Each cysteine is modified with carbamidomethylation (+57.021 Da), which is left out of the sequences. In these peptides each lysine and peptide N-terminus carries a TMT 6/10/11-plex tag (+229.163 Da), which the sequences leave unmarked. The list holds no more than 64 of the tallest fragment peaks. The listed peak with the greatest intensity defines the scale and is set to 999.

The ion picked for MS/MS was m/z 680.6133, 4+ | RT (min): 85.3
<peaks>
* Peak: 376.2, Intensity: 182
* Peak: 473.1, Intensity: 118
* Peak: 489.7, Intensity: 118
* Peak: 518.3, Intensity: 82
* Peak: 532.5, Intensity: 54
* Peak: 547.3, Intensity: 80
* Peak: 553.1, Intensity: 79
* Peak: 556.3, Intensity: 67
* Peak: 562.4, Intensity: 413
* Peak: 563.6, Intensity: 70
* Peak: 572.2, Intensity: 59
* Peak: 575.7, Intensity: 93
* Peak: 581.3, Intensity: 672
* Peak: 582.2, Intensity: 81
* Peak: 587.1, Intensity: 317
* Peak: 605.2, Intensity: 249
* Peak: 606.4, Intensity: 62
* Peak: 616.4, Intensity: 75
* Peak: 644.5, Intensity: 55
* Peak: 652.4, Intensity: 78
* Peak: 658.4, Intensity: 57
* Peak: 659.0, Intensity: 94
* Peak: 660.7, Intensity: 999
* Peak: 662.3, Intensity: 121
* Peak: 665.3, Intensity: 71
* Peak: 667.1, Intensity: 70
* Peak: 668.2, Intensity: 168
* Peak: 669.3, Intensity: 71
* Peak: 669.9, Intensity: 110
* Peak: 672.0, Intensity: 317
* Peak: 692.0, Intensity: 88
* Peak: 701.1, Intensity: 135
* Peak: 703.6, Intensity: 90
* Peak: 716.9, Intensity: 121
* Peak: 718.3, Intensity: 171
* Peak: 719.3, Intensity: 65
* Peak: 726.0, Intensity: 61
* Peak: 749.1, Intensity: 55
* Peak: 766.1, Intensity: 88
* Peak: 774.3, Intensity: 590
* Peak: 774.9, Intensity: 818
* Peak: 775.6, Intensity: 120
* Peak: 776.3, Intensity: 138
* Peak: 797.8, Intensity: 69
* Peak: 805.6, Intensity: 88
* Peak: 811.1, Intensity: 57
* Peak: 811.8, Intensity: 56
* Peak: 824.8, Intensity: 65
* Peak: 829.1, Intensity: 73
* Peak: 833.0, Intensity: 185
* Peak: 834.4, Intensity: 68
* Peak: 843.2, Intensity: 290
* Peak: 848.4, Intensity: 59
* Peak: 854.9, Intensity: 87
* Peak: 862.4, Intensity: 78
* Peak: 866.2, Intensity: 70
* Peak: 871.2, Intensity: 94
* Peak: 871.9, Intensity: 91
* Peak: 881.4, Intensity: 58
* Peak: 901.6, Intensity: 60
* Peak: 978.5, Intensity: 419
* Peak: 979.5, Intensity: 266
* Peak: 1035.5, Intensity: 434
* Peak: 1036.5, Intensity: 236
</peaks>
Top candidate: RIETLFTNDLDHGPYISETLR
Certainty: 99%
Mods: only the fixed ones | Formula: C118[13C]4H192N31[15N]O38 | Precursor mass error: +2.2 ppm | Share of listed intensity explained: 55% | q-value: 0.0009 | Taxon: Escherichia coli | Measured neutral mass: 2718.424 Da | Order not fixed by the main ion series: R1-D9, E18-R21
Identified fragments:
mz,ion
518.3,y4
605.2,y5 +S
718.3,y6 +I
881.4,y7 +Y
978.5,y8 +P
1035.5,y9 +G
587.1,y10^2 +H
644.5,y11^2 +D
701.1,y12^2 +L
660.7,b9^2
716.9,b10^2 +L
774.9,b11^2 +D
562.4,b12^3 +H
871.9,b13^2 +G
581.3,b13^3
668.2,b15^3 +PY
606.4,y5 M+1
719.3,y6 M+1
979.5,y8 M+1
1036.5,y9 M+1

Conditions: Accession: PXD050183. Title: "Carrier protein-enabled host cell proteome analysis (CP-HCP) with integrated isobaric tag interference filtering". The sample comes from Escherichia coli. Sample conditions: strain: DH5-alpha; material: cell lysate digest; medium: LB broth. Proteolytic enzyme: trypsin. Setup: Orbitrap Fusion, CID. The fragment scans are low resolution (about ±0.5 m/z).